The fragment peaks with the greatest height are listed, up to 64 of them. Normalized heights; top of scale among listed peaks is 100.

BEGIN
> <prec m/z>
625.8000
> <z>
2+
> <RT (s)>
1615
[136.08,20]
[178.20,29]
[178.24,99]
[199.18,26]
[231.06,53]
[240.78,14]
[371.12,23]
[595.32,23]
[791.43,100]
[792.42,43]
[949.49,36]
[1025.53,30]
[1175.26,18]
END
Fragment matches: 595.32 y(5), 791.43 y(7), 949.49 y(9), 231.06 b(2), 371.12 b(4)-H2O, 136.08 immonium Y
Hits:
1) DDASAPVGYLDK	strong, 90%
Chemical formula: C54H83N13O21 | Calculated monoisotopic mass: 1249.5826 Da | Mass error: +2.2 ppm | Matched intensity: 50% | Protein match: Uncharacterized protein (I4F81_008804, A0ACC3C8I0) | Position in protein: 90-101 | Observed mass: 1249.585 Da | Order not fixed by the main ion series: S4-A5, P6-V7, G8-K12

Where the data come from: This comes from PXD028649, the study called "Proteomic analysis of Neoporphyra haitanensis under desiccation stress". Sample from Pyropia haitanensis. Freeze-dried thalli lysed in SDT buffer, acetone-precipitated, trypsin-digested, desalted; peptides fractionated and analysed by nano-LC (Easy-nLC 1200, PepMap C18) MS/MS on an Orbitrap Fusion Lumos; label-free quantification. Sample details: material: thalli; treatment: hydrated (control). Digestion protease: trypsin. Instrument used: Orbitrap Fusion Lumos. Fragmentation used: HCD.